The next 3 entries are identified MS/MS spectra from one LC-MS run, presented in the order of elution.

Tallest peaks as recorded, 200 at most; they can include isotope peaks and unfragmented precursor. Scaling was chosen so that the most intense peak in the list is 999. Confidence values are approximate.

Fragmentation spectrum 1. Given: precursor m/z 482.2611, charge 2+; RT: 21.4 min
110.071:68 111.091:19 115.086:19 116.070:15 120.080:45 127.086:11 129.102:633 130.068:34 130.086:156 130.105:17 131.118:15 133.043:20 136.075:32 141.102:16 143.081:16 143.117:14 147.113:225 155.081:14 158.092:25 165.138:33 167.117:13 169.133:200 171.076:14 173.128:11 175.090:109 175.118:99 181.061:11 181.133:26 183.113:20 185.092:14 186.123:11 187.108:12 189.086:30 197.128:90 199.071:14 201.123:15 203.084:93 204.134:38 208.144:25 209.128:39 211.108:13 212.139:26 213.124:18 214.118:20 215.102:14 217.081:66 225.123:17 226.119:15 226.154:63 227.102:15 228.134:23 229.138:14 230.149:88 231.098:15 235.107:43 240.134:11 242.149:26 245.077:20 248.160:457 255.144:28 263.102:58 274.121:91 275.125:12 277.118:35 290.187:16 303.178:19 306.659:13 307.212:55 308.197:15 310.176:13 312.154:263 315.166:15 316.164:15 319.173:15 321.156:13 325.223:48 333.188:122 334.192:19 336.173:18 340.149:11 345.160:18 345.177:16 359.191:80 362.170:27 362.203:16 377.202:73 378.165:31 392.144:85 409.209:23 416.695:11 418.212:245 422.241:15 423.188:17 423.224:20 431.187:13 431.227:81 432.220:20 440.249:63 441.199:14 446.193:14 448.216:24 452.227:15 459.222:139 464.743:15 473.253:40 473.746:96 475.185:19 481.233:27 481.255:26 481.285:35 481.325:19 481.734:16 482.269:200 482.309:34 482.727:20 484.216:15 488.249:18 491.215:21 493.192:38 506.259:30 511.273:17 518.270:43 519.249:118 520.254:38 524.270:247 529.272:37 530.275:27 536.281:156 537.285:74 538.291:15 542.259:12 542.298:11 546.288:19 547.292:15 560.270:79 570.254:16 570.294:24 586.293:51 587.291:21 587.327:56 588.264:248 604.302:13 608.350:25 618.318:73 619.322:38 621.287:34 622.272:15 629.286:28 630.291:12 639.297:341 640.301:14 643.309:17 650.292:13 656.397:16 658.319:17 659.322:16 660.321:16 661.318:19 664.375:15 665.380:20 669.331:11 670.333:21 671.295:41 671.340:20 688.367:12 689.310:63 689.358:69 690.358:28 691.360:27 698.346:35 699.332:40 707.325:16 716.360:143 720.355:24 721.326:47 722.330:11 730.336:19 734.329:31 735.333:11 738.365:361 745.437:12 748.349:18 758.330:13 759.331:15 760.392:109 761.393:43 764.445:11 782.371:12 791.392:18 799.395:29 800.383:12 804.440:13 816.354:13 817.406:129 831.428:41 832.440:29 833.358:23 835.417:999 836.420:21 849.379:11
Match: KPVDFETK, confident
Share of listed intensity explained: 61%; Protein match: Cadherin-11 (CDH11, P55287); Observed mass: 962.508 Da
Peak assignments: immonium F (120.08) | y1-H2O+ (129.10) | y1-NH3+ (130.09) | y1-H2O+ 13C (130.11) | y1+ (147.11) | internal PV-CO (169.13) | internal VD-CO (187.11) | internal PV (197.13) | b2-H2O+ (208.14) | b2-NH3+ (209.13) | internal VD (215.10) | b2+ (226.15) | y2-H2O+ (230.15) | internal ET (231.10) | internal DF-CO (235.11) | y2+ (248.16) | internal DF (263.10) | internal FE (277.12) | b3-H2O+ (307.21) | b3-NH3+ (308.20) | internal PVD (312.15) | b3+ (325.22) | y3-H2O+ (359.19) | internal VDF (362.17) | y3+ (377.20) | internal FET (378.17) | internal DFE (392.14) | b7++ (409.21) | y7++ (418.21) | b4-H2O+ (422.24) | b4-NH3+ (423.22) | b4+ (440.25) | internal PVDF (459.22) | p-H2O++ (473.25) | p-NH3++ (473.75) | internal VDFE (491.22) | internal DFET (493.19) | y4-H2O+ (506.26) | y4+ (524.27) | b5-NH3+ (570.29) | internal PVDFE (588.26) | y5-H2O+ (621.29) | y5-NH3+ (622.27) | y5+ (639.30) | y5+ 13C (640.30) | a6+ (688.37) | internal PVDFET (689.31) | b6-H2O+ (698.35) | b6-NH3+ (699.33) | b6+ (716.36) | y6-H2O+ (720.36) | y6+ (738.37) | b7-H2O+ (799.40) | b7-NH3+ (800.38) | b7+ (817.41) | y7+ (835.42) | y7+ 13C (836.42)

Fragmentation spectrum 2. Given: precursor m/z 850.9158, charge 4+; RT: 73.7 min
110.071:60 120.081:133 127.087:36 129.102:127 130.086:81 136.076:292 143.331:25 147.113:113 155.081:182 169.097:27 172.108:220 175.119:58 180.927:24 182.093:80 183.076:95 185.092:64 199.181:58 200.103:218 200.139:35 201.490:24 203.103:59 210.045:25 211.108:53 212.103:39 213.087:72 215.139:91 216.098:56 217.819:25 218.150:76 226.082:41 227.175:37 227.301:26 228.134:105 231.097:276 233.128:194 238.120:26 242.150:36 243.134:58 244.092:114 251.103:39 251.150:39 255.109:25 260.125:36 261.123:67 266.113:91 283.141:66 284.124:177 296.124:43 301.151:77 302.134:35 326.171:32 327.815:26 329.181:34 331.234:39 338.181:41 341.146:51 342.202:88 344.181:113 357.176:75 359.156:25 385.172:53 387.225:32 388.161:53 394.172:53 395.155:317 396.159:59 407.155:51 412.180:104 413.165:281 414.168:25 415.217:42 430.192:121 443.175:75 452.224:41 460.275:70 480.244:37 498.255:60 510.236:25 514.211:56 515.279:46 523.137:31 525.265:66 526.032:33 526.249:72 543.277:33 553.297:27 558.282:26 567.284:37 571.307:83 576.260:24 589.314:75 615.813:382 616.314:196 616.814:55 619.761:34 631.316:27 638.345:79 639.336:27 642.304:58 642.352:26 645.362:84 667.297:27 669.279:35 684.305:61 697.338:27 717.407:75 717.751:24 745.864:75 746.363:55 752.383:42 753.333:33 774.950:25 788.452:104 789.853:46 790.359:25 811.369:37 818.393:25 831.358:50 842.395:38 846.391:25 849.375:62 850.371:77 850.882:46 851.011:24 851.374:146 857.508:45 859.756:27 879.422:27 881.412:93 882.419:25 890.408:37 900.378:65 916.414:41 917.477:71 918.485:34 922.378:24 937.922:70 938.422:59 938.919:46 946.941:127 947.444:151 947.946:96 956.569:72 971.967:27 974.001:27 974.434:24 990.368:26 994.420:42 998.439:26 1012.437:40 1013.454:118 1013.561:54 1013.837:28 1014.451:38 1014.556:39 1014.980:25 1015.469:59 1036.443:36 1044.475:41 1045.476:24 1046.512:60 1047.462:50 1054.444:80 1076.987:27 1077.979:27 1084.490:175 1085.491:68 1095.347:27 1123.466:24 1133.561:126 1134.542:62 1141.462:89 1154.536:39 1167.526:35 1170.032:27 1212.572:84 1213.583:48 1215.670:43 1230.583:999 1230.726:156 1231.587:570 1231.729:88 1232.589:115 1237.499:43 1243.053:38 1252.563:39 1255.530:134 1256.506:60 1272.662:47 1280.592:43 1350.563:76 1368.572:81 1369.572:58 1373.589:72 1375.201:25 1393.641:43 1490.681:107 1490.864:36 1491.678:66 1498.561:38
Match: QATEILNEYFYSHLSNPYPSEEAKEELAK, fairly confident
Share of listed intensity explained: 38%; Observed mass: 3399.634 Da
Peak assignments: immonium H (110.07) | immonium F (120.08) | y1-H2O+ (129.10) | y1-NH3+ (130.09) | immonium Y (136.08) | y1+ (147.11) | a2+ (172.11) | b2-H2O+ (182.09) | b2-NH3+ (183.08) | b2+ (200.10) | y2-H2O+ (200.14) | y2+ (218.15) | b3-H2O+ (283.14) | b3-NH3+ (284.12) | b3+ (301.15) | internal ATE (302.13) | internal TEI-H2O (326.17) | internal EAK (329.18) | y3+ (331.23) | internal SHL (338.18) | internal TEI (344.18) | internal LNE (357.18) | internal YSH (388.16) | internal NEY (407.16) | b4-H2O+ (412.18) | b4-NH3+ (413.17) | b4-NH3+ 13C (414.17) | internal ATEI (415.22) | b4+ (430.19) | internal PSEE (443.18) | internal HLSN (452.22) | y4+ (460.28) | internal PSEEA (514.21) | a5+ (515.28) | b5-H2O+ (525.27) | b5-NH3+ (526.25) | b5+ (543.28) | y10-H2O++ (558.28) | y10++ (567.28) | y5-H2O+ (571.31) | y5+ (589.31) | y11++ (615.81) | y11++ 13C (616.31) | y11++ 13C2 (616.81) | b6-H2O+ (638.35) | b6-NH3+ (639.34) | internal PSEEAK (642.30) | y12++ (697.34) | y6+ (717.41) | y13++ (745.86) | y13++ 13C (746.36) | b7-H2O+ (752.38) | y7+ (788.45) | b13-H2O++ (789.85) | b13-H2O++ 13C (790.36) | b15-NH3++ (890.41) | y8+ (917.48) | y8+ 13C (918.49) | b16-H2O++ (946.94) | b16-H2O++ 13C (947.44) | b16-H2O++ 13C2 (947.95) | y18++ (1014.98) | b18-H2O++ (1076.99) | y10+ (1133.56) | b19++ (1134.54)

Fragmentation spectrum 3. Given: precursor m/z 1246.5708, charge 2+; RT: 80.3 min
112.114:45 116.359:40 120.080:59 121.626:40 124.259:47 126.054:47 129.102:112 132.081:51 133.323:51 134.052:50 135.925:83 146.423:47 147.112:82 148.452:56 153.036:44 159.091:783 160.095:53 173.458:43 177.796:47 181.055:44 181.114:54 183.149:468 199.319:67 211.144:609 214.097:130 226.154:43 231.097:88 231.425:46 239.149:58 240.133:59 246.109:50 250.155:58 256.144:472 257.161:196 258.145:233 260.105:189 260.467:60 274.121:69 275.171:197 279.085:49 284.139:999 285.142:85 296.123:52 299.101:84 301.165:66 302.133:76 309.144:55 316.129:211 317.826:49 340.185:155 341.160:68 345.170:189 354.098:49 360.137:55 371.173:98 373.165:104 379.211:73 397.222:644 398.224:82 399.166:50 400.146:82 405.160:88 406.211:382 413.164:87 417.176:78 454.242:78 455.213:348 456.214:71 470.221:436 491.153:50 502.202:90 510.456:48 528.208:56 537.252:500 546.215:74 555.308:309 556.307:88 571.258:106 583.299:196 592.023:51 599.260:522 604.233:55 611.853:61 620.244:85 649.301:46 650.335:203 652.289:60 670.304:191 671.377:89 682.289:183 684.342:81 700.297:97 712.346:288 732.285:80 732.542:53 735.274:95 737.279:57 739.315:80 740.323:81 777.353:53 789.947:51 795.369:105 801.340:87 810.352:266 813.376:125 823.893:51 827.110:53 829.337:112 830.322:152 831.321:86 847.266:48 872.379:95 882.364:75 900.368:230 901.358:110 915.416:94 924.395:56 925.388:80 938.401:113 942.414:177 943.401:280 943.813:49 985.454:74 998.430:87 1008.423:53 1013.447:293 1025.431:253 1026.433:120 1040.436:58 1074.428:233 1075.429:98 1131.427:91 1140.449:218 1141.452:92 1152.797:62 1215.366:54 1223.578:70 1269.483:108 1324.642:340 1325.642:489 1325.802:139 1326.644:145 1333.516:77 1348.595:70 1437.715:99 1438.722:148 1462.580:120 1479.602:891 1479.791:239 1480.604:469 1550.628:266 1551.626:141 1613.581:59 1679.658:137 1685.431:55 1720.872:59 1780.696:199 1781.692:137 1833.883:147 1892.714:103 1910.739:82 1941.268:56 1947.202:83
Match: LPWWETEAPLEDSQC[Carbamidomethyl]LMMQK, confident
Share of listed intensity explained: 33%; Protein match: Thyroglobulin (TG, P01266); Observed mass: 2491.127 Da
Peak assignments: y1-H2O+ (129.10) | y1+ (147.11) | immonium W (159.09) | immonium W 13C (160.10) | a2+ (183.15) | b2+ (211.14) | y2-H2O+ (257.16) | y2-NH3+ (258.15) | y2+ (275.17) | internal TEA (302.13) | internal PLE (340.19) | internal ETE (360.14) | b3-H2O+ (379.21) | b3+ (397.22) | b3+ 13C (398.22) | internal WET-H2O (399.17) | internal C[Carbamidomethyl]LM (405.16) | y3+ (406.21) | internal WET (417.18) | internal PLED (455.21) | internal PLED 13C (456.21) | internal PWW (470.22) | internal DSQC[Carbamidomethyl] (491.15) | y4+ (537.25) | internal WETE (546.22) | a4+ (555.31) | a4+ 13C (556.31) | b4+ (583.30) | internal PWWE (599.26) | y5+ (650.34) | internal PLEDSQ (670.30) | b5+ (712.35) | y8-NH3+ (1008.42)

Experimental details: Organism of origin: Homo sapiens. Experimental condition: clinical group: histologically normal; time: adult; material: ovary; extract: basic reversed-phase peptide fractionation; method: basic reversed-phase fractionation, LTQ Orbitrap Elite; fraction: 19. enzyme=trypsin. Peptide fragmentation: HCD.